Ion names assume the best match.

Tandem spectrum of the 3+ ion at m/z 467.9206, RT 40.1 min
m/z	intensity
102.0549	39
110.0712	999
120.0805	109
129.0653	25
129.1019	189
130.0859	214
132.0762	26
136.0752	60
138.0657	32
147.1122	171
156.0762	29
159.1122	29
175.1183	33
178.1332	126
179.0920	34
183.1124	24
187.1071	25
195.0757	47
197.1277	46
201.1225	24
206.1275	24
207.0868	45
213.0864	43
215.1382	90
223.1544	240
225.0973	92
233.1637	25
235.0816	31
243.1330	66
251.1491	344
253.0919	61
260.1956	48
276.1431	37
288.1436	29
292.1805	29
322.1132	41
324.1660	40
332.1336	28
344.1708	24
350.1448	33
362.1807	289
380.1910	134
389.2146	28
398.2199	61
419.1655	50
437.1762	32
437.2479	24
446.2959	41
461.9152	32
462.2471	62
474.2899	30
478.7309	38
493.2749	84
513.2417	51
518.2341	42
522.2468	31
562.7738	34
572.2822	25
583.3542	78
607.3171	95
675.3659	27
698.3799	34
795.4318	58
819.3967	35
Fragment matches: 147.1122 (y_1), 260.1956 (y_2), 446.2959 (y_4), 583.3542 (y_5), 292.1805 (y_5++), 698.3799 (y_6), 795.4318 (y_7), 398.2199 (y_7++), 251.1491 (b_2), 380.1910 (b_3), 493.2749 (b_4), 607.3171 (b_5), 819.3967 (b_7), 478.7309 (b_8++), 522.2468 (b_9++), 129.1019 (y_1-H2O), 130.0859 (y_1-NH3), 215.1382 (y_4-NH3++), 389.2146 (y_7-H2O++), 362.1807 (b_3-H2O), 513.2417 (b_9-H2O++), 562.7738 (b_10-H2O++), 223.1544 (a_2), 461.9152 (prec-H2O+++), 462.2471 (prec-NH3+++), 159.1122 (internal SV-CO), 187.1071 (internal SV), 207.0868 (internal HS-H2O), 213.0864 (internal PD), 225.0973 (internal HS), 243.1330 (internal LE), 253.0919 (internal DH), 324.1660 (internal HSV), 350.1448 (internal PDH), 437.1762 (internal PDHS), 437.2479 (internal HSVI), 102.0549 (E immonium), 110.0712 (H immonium)
Peptide candidates: {"HLEINPDHSVIK": "secure"}
Monoisotopic mass: 1400.7412 Da
Precursor error: -0.9 ppm
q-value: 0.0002
Protein match: Heat shock protein 90 (bma-hsp-90, A0A0H5S7Y7)
Protein's organism: Brugia malayi
Observed mass: 1400.740 Da
Order not shown by the fragments: H1-L2

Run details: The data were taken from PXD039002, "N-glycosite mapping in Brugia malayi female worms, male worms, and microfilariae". The sample was prepared from Brugia malayi. Experimental condition: material: microfilariae; time: microfilariae; treatment: PNGase F deglycosylation in 18O water; extract: total tryptic peptides (no enrichment). Proteins were cut into peptides with trypsin. Mass spectrometer Q Exactive, fragmentation HCD.